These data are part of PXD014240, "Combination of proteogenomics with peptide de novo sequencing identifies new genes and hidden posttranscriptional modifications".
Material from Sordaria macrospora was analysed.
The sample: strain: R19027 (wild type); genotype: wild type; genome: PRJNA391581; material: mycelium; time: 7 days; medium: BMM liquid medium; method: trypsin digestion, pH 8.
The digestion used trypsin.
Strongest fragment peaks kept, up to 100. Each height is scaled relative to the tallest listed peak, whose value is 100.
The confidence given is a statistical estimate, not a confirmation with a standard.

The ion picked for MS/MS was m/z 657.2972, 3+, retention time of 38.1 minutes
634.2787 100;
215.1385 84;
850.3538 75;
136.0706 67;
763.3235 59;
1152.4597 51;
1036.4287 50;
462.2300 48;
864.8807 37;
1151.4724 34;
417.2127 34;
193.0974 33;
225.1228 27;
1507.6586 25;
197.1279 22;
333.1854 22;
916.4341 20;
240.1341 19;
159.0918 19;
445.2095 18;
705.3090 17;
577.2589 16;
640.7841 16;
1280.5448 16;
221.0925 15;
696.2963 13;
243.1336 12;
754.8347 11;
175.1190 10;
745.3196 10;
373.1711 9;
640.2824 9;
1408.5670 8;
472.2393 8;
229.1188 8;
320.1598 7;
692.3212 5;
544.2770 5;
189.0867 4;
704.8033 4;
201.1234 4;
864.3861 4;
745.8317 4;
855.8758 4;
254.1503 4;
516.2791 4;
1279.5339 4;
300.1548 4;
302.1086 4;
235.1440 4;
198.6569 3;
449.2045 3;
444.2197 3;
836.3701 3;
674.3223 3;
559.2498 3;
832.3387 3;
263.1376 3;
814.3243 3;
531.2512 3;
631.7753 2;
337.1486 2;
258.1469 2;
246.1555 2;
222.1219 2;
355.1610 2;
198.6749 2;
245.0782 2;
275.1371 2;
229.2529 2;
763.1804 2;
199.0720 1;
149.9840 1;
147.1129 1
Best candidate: ELGYVEKDWSEGDESAR
Reliability: almost certain
Next best: none
Modifications: none
Chemical formula: C84H124N22O33
Calculated mass: 1968.8701 Da
Matched intensity: 72%
Bond coverage: 15 of 16
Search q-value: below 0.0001
Neutral mass: 1968.870 Da
Residues the ladder does not order: E1-L2
Interpreted peaks: y1 at 175.1190; y2 at 246.1555; y3 at 333.1854; y4 at 462.2300; y5 at 577.2589; y6 at 634.2787; y7 at 763.3235; y8 at 850.3538; y9 at 1036.4287; y10 at 1151.4724; y11++ at 640.2824; y12++ at 704.8033; y13 at 1507.6586; y15++ at 864.3861; b2 at 243.1336; b3 at 300.1548; b13++ at 754.8347; y4-H2O at 444.2197; y5-H2O at 559.2498; y7-H2O at 745.3196; y8-H2O at 832.3387; y11-NH3++ at 631.7753; y12-NH3++ at 696.2963; y15-NH3++ at 855.8758; b2-H2O at 225.1228; b4-H2O at 445.2095; b5-H2O at 544.2770; b8-H2O at 916.4341; b13-H2O++ at 745.8317; a2 at 215.1385; GY-CO internal at 193.0974; VE-CO internal at 201.1234; GY internal at 221.0925; VE internal at 229.1188; YV-CO internal at 235.1440; EK-H2O internal at 240.1341; DE internal at 245.0782; EK internal at 258.1469; YV internal at 263.1376; GYV internal at 320.1598; EKD-H2O internal at 355.1610; EKD internal at 373.1711; GYVE internal at 449.2045; VEKD internal at 472.2393; W immonium at 159.0918